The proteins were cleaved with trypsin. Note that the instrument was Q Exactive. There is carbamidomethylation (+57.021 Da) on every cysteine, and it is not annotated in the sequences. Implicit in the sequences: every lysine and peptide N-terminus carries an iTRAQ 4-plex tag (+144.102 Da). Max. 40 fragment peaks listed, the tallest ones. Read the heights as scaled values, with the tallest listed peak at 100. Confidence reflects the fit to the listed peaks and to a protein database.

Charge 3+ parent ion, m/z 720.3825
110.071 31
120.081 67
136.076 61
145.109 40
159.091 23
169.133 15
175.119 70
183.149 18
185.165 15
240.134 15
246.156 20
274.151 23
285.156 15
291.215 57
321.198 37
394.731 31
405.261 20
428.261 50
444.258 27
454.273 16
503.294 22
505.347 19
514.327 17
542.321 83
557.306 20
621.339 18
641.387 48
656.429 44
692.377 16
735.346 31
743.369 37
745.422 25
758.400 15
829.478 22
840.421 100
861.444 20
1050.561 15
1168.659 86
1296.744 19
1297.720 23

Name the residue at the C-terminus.
R = arginine.

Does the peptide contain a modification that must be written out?
No modification to report.

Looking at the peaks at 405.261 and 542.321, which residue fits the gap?
Delta = 137.060; match: histidine (H) (residue mass 137.059).

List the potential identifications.
FLHVFFSSPLPGEEPVGR 99%

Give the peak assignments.
110.071 -> immonium H, 120.081 -> immonium F, 145.109 -> whole tag, 175.119 -> y1, 321.198 -> b4²⁺, 394.731 -> b5²⁺, 405.261 -> b2, 428.261 -> y4, 514.327 -> a3, 542.321 -> b3, 557.306 -> y5, 641.387 -> b4, 743.369 -> y7, 840.421 -> y8, 1050.561 -> y10

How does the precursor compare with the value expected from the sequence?
The expected m/z is 720.3850, making the error -3.5 ppm.

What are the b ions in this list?
b2, b3, b4 and b5.